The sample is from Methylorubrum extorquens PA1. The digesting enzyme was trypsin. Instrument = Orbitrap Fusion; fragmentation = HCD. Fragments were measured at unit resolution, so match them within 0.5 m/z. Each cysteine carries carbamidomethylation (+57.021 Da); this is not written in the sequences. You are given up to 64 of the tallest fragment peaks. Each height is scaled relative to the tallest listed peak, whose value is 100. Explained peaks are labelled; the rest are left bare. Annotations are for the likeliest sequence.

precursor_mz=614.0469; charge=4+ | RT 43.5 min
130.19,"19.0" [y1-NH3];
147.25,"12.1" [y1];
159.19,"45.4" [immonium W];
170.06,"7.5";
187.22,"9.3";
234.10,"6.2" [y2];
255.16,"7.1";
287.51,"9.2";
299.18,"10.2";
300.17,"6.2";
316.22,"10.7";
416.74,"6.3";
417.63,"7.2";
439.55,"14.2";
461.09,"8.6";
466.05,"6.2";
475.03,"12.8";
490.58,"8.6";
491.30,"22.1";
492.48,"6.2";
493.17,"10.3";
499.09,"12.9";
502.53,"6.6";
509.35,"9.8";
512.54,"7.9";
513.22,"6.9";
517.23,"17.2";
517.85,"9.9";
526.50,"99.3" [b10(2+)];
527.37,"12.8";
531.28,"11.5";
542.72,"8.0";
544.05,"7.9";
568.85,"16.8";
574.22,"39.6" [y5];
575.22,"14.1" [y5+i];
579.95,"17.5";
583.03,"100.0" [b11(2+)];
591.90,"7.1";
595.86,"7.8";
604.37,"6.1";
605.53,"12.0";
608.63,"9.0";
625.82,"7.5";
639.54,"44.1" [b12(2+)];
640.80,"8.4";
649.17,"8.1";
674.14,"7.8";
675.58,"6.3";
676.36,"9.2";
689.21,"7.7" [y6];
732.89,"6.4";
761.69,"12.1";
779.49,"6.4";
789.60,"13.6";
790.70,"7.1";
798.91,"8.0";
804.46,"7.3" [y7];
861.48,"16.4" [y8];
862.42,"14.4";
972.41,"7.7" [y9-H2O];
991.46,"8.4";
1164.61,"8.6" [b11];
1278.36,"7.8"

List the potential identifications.
HLATRGDQTAIIWEGDDPNESK
Estimated probability: 99%

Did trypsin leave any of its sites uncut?
1 missed, following R5.

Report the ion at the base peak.
m/z 583.03: b11(2+), the first 11 residues (HLATRGDQTAI), charge 2+.